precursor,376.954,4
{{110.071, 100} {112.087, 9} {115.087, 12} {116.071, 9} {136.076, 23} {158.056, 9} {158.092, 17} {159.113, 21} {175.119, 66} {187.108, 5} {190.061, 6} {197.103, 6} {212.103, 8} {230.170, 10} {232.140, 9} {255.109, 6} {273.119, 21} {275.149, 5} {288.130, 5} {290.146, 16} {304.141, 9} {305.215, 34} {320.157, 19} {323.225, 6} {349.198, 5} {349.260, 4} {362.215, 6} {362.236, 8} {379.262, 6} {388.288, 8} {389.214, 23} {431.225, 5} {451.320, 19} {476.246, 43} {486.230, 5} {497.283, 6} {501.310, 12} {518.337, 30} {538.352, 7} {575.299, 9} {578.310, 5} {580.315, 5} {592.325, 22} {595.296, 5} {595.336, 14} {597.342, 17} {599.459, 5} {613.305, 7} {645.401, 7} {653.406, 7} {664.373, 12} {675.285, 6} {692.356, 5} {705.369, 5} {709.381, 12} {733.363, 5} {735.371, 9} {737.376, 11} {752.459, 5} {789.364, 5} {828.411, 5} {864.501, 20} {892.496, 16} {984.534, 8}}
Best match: (tmtpro)-GRYPNHSVDR
Match probability: 0.99
Other possibilities: none
Chemical formula: C58[13C]7H102N20[15N]2O19
Protein's organism: Mus musculus
Neutral mass: 1503.787 Da
Residues the ladder does not order: Y3-N5
Fragment ions:
{{110.071, 100}[immonium H] {112.087, 9}[immonium R-NH3] {115.087, 12}[?] {116.071, 9}[?] {136.076, 23}[immonium Y] {158.056, 9}[?] {158.092, 17}[y1-NH3] {159.113, 21}[int(SV-CO)] {175.119, 66}[y1] {187.108, 5}[int(SV)] {190.061, 6}[?] {197.103, 6}[?] {212.103, 8}[int(PN)] {230.170, 10}[?] {232.140, 9}[?] {255.109, 6}[?] {273.119, 21}[y2-NH3] {275.149, 5}[?] {288.130, 5}[?] {290.146, 16}[y2] {304.141, 9}[?] {305.215, 34}[tag ion] {320.157, 19}[?] {323.225, 6}[?] {349.198, 5}[?] {349.260, 4}[?] {362.215, 6}[?] {362.236, 8}[b1] {379.262, 6}[?] {388.288, 8}[?] {389.214, 23}[y3] {431.225, 5}[?] {451.320, 19}[?] {476.246, 43}[y4] {486.230, 5}[?] {497.283, 6}[?] {501.310, 12}[b2-NH3] {518.337, 30}[b2] {538.352, 7}[?] {575.299, 9}[?] {578.310, 5}[?] {580.315, 5}[?] {592.325, 22}[?] {595.296, 5}[y5-H2O] {595.336, 14}[?] {597.342, 17}[?] {599.459, 5}[?] {613.305, 7}[y5] {645.401, 7}[?] {653.406, 7}[a3] {664.373, 12}[b3-NH3] {675.285, 6}[?] {692.356, 5}[?] {705.369, 5}[?] {709.381, 12}[?] {733.363, 5}[?] {735.371, 9}[?] {737.376, 11}[?] {752.459, 5}[?] {789.364, 5}[?] {828.411, 5}[?] {864.501, 20}[a5] {892.496, 16}[b5] {984.534, 8}[?]}

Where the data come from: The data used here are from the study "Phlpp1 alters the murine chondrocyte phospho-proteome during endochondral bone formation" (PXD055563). Taxonomy: Mus musculus. Recorded for this sample: material: chondrocytes; extract: total protein (unenriched); fraction: 08. Enzymatic digestion was performed using trypsin. The data come from Orbitrap Fusion Lumos.